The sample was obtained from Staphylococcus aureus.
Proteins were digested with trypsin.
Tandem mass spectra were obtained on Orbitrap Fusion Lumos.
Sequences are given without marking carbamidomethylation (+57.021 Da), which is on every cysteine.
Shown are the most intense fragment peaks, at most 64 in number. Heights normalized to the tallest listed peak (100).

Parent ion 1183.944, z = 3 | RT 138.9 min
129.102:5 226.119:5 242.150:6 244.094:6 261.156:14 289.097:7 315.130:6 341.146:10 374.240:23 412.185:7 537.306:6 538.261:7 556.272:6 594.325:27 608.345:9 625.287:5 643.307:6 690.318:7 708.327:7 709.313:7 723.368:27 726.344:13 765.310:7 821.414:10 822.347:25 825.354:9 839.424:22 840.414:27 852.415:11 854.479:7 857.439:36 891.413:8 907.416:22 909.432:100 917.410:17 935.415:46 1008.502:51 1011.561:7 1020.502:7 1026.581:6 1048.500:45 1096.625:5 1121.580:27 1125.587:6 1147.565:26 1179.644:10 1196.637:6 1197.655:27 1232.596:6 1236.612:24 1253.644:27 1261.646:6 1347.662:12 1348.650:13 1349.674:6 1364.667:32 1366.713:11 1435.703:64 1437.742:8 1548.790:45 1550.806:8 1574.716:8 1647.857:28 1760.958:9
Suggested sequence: LPVVNFAAGGVATPQDAALMMELGADGVFVGSGIFK 0.60
Ions assigned:
129.102 5 y1-H2O+
226.119 5 ?
242.150 6 ?
244.094 6 ?
261.156 14 ?
289.097 7 ?
315.130 6 ?
341.146 10 ?
374.240 23 ?
412.185 7 ?
537.306 6 ?
538.261 7 ?
556.272 6 ?
594.325 27 ?
608.345 9 y6+
625.287 5 ?
643.307 6 ?
690.318 7 ?
708.327 7 ?
709.313 7 ?
723.368 27 ?
726.344 13 ?
765.310 7 ?
821.414 10 ?
822.347 25 ?
825.354 9 ?
839.424 22 ?
840.414 27 ?
852.415 11 ?
854.479 7 y8+
857.439 36 ?
891.413 8 ?
907.416 22 ?
909.432 100 ?
917.410 17 ?
935.415 46 ?
1008.502 51 ?
1011.561 7 ?
1020.502 7 ?
1026.581 6 ?
1048.500 45 ?
1096.625 5 b12+
1121.580 27 ?
1125.587 6 y11+
1147.565 26 ?
1179.644 10 b13-H2O+
1196.637 6 y12+
1197.655 27 b13+
1232.596 6 ?
1236.612 24 y13-NH3+
1253.644 27 y13+
1261.646 6 ?
1347.662 12 ?
1348.650 13 ?
1349.674 6 ?
1364.667 32 ?
1366.713 11 y14+
1435.703 64 ?
1437.742 8 ?
1548.790 45 ?
1550.806 8 ?
1574.716 8 ?
1647.857 28 ?
1760.958 9 ?